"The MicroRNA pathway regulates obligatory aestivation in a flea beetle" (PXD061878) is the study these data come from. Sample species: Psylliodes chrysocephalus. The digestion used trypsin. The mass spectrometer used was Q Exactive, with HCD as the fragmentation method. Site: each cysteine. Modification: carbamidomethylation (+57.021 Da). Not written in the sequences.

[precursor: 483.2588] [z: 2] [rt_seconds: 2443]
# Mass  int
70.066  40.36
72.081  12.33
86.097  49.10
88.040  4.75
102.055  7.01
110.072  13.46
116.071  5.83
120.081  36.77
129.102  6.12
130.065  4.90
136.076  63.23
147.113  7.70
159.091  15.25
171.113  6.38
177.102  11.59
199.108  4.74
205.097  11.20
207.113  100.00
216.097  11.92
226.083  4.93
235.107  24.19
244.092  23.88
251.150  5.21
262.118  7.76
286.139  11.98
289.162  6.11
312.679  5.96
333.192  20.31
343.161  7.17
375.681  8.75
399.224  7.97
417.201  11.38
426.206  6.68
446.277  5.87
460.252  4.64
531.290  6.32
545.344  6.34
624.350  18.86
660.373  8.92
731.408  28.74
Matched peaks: 147.113 y1 | 333.192 y2 | 446.277 y3 | 545.344 y4 | 660.373 y5 | 731.408 y6 | 235.107 b2 | 129.102 y1-18 | 207.113 a2 | 286.139 internal ADV | 399.224 internal ADVL | 72.081 Imm-V | 86.097 Imm-L/I | 88.040 Imm-D | 136.076 Imm-Y | 159.091 Imm-W
Proposed sequence: AYADVLWK, very high
Calculated monoisotopic mass: 964.5018 Da; Matched intensity: 58%; Bonds covered: 6 of 7; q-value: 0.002; From protein: Sulfide:quinone oxidoreductase, mitochondrial (PSYICH_LOCUS2567, A0A9P0CJX7); Residues: 227-234; Taxon: Psylliodes chrysocephalus